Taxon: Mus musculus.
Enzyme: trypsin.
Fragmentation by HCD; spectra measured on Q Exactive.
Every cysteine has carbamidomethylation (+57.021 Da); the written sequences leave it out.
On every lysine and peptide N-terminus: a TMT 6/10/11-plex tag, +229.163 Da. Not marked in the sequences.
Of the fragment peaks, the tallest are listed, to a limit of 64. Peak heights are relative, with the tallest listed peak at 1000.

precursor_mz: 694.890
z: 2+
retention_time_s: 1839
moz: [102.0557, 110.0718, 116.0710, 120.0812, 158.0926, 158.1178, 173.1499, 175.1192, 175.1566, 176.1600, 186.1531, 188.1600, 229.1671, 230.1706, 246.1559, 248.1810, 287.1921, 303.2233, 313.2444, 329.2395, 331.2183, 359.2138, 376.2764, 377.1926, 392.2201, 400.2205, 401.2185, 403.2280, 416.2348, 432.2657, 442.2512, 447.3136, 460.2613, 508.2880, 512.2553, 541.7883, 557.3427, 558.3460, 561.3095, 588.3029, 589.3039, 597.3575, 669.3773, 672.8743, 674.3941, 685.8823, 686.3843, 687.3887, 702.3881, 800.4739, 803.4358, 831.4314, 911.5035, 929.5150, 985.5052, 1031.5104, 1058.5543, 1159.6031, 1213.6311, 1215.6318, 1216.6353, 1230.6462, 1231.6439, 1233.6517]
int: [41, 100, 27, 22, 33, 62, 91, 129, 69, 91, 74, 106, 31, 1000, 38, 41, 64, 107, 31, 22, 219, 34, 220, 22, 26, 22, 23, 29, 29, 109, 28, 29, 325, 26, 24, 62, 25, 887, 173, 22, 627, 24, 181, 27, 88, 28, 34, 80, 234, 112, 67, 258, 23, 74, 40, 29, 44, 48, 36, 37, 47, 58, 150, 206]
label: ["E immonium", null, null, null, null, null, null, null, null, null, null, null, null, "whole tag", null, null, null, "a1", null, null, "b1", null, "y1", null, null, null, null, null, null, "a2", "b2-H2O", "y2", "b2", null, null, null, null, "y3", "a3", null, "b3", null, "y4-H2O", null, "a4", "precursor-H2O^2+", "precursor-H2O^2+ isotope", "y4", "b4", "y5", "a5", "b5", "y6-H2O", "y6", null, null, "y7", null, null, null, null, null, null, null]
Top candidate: TEELEE(-18.01)AK [highly likely]
Molecular formula: C55[13C]8H103N11[15N]2O21 | Calculated monoisotopic mass: 1387.7601 Da | Intensity explained: 71% | Cleavages seen: 7 of 7 | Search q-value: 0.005 | Precursor neutral mass: 1387.765 Da | Residues whose order the peaks leave open: none